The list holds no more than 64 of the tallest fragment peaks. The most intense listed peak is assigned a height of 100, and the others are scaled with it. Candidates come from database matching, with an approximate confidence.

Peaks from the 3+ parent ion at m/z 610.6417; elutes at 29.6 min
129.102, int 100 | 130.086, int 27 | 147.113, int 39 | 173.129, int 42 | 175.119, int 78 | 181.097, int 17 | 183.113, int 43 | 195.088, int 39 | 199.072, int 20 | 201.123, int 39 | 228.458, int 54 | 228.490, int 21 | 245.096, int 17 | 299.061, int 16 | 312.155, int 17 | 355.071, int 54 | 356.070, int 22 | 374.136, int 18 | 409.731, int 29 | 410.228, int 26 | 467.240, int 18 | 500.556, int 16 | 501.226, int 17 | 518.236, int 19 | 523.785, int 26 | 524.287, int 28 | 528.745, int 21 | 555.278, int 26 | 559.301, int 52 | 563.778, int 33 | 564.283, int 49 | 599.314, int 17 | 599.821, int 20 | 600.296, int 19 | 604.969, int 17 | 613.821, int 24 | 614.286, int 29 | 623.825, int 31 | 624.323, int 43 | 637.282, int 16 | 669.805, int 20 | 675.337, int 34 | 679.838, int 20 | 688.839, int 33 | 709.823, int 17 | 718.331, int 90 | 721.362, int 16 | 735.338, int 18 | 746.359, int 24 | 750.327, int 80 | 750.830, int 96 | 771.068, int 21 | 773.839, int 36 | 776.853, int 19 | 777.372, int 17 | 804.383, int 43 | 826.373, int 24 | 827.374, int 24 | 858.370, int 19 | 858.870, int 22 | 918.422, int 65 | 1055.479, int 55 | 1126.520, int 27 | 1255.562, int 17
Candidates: {"HGIGTDATHAEHIETIK": "90%"}
Monoisotopic mass: 1828.9068 Da
Precursor error: -1.9 ppm
Share of listed intensity explained: 14%
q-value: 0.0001
Protein match: DNA topoisomerase 3-alpha (TOP3A, Q13472)
Residues: 530-546
Protein's organism: Homo sapiens
Residues whose order the peaks leave open: H1-G2, I3-H12, I13-E14, T15-I16
Ions assigned: 129.10 is y1-18, 130.09 is y1-17, 147.11 is y1, 195.09 is b2, 604.97 is prec-17(3+), 614.29 is b12(2+), 735.34 is b14(2+), 776.85 is b15-18(2+)
Apparently also in the isolation window: ISEPM[Oxidation]EAHNEGSNLER, charge 3, m/z 610.28; its peaks: 175.12 is y1, 201.12 is b2, 675.34 is y6, 804.38 is y7, 918.42 is y8, 1055.48 is y9, 1126.52 is y10, 1255.56 is y11

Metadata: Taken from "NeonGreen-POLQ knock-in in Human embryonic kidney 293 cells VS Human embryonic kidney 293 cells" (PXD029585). Sample origin: Homo sapiens. The sample: strain: HEK-293T; material: nuclear extract; extract: mNeonGreen-Trap immunoprecipitation. The protease used was trypsin. Instrument: Orbitrap Exploris 480, HCD.